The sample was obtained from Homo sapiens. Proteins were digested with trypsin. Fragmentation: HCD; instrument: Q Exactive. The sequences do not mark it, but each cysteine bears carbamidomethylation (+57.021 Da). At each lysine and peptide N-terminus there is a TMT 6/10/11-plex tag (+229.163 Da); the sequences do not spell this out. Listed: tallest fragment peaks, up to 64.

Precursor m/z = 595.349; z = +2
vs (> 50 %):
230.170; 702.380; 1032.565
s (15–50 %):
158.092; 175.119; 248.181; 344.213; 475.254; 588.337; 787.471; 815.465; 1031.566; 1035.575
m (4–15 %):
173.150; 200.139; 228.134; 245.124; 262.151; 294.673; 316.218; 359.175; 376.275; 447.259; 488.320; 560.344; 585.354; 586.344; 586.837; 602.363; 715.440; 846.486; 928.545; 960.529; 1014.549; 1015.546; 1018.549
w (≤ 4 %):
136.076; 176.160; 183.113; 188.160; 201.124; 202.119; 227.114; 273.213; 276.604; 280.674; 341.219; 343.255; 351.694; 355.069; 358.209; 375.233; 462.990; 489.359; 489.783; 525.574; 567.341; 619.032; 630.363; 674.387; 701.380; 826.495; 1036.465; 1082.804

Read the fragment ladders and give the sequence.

Precursor neutral mass is 1188.683 Da (m/z 595.349, charge state 2+).

y series, C-terminal end first, starting from the mass of water plus a proton (19.018):
y1 175.119: +156.101 = R
y2 262.151: +87.032 = S
y3 375.233: +113.082 = L/I
y4 488.320: +113.087 = L/I
y5 602.363: +114.043 = N
y6 715.440: +113.077 = L/I
y7 846.486: +131.046 = M
Subtract the last y ion from the whole peptide (MH+): 343.20 = N with the terminal +229.16

b ladder (N-terminus first), start = proton (1.007):
b1 344.213: +343.206 = N with the terminal +229.16
b2 475.254: +131.041 = M
b3 588.337: +113.083 = L/I
b4 702.380: +114.043 = N
b5 815.465: +113.085 = L/I
b6 928.545: +113.080 = L/I
Between the last b ion and the whole peptide (MH+ - H2O): 243.14 = tentatively R + S, order unknown

Spectrum assigned to NMINIISR (calc. 1188.685 Da). The masses do not tell L from I, so that choice is not read from the ladders.

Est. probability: 99%
Assigned peaks:
  158.092 y1-NH3
  175.119 y1
  183.113 IS-H2O internal
  200.139 IN-CO internal
  201.124 IS internal
  228.134 IN internal
  230.170 cleaved tag
  245.124 y2-NH3
  262.151 y2
  316.218 a1
  341.219 INI internal
  344.213 b1
  358.209 y3-NH3
  359.175 MIN internal
  375.233 y3
  447.259 a2
  475.254 b2
  488.320 y4
  560.344 a3
  586.344 prec-H2O++
  586.837 prec-NH3++
  588.337 b3
  602.363 y5
  674.387 a4
  702.380 b4
  715.440 y6
  787.471 a5
  815.465 b5
  846.486 y7
  928.545 b6